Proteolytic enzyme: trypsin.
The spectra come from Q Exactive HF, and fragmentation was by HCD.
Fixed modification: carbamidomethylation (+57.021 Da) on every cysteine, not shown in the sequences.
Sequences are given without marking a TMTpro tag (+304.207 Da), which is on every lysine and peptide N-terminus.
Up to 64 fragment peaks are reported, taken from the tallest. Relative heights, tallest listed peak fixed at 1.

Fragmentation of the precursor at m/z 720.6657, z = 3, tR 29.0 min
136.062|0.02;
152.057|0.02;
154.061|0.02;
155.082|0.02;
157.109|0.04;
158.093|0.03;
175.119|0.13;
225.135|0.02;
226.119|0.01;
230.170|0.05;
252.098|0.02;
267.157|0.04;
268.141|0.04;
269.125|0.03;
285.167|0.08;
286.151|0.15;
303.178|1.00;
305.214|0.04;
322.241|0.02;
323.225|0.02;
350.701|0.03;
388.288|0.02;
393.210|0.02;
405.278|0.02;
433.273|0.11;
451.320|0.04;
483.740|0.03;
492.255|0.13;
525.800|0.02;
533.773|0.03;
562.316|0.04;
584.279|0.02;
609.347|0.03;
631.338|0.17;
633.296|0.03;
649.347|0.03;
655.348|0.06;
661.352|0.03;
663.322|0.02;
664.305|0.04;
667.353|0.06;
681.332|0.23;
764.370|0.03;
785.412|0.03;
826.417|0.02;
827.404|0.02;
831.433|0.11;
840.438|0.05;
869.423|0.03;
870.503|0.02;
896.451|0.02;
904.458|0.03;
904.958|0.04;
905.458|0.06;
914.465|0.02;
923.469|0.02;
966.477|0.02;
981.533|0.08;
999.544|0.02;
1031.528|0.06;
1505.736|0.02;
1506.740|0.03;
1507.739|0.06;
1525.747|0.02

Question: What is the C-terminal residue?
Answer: Arginine, written R.

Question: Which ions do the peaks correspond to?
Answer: y_1 = 175.119, y_2 = 303.178, y_5 = 633.296, y_8^2+ = 492.255, b_1 = 433.273, b_2 = 562.316, y_1-H2O = 157.109, y_1-NH3 = 158.093, y_2-H2O = 285.167, y_2-NH3 = 286.151, y_7-NH3 = 869.423, y_8-NH3 = 966.477, y_8-NH3^2+ = 483.740, y_9-H3PO4^2+ = 533.773, y_12-H3PO4^2+ = 667.353, b_3-H3PO4 = 631.338, b_5-H3PO4 = 785.412, a_1 = 405.278, internal PG = 155.082, internal PRTND = 584.279, internal PPRTND = 681.332, whole tag = 305.214

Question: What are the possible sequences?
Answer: QES(ph)PGIT(ph)PPRTNDQR
Probability correct: 99%
Alternative assignments: -

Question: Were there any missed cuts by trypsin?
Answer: Number missed: 1, directly after R10.